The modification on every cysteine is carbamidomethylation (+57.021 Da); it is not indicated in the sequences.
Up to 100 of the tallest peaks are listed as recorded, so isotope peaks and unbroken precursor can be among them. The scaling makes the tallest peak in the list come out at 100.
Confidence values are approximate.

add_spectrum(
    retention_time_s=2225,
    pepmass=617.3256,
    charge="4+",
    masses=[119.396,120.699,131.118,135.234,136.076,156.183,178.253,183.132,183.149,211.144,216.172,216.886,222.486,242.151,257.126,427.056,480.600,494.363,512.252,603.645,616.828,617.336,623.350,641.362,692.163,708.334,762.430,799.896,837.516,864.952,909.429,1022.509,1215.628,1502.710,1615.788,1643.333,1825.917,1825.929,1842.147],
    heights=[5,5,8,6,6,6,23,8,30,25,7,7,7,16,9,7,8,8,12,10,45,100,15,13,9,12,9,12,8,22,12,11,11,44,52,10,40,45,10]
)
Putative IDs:
1. LQQASLPLLSNTNCKKYW[+15.9949]GTK - 0.35
Precursor neutral mass: 2465.273 Da
Fragment matches: 708.334 (y11++) | 1502.710 (y12+) | 1615.788 (y13+) | 1825.929 (y15+) | 242.151 (b2+) | 641.362 (b6+) | 623.350 (b6-H2O+) | 183.149 (int(LP-CO)) | 211.144 (int(LP)) | 257.126 (int(QQ)) | 136.076 (immonium Y)

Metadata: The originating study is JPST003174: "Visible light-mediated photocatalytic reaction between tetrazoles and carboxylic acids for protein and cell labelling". The proteins were cleaved with trypsin. Peptide fragmentation: HCD.